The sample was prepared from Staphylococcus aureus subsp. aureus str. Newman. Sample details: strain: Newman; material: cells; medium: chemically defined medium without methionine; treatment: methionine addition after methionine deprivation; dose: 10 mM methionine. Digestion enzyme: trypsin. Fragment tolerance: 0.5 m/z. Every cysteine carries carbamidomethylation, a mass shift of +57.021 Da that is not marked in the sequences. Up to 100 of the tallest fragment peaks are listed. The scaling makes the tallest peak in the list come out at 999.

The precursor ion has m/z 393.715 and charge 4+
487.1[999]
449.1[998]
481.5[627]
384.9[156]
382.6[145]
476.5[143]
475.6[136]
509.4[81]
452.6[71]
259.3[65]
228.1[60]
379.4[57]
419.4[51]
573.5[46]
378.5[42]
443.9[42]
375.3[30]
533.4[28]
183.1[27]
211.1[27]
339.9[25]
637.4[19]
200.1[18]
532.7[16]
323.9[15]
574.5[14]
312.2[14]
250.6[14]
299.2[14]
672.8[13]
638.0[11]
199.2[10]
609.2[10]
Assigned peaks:
b(2)-NH3	211.1
b(2)	228.1
y(6)-H2O++	379.4
y(9)+++	382.6
y(7)-H2O++	443.9
y(11)+++	449.1
y(7)++	452.6
y(12)+++	487.1
y(8)++	509.4
y(9)++	573.5
Candidate: LNAQKLEEENKQK
Chance of being right: 99%
Formula: C66H114N20O24 | Calculated mass: 1570.8315 Da | Share of listed intensity explained: 63% | Cleavages seen: 5 of 12 | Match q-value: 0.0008 | Protein: ATP synthase subunit b (atpF, A6QIV1) | Organism: Staphylococcus aureus | Precursor neutral mass: 1570.831 Da | Residues whose order the peaks leave open: A3-Q4, E7-K13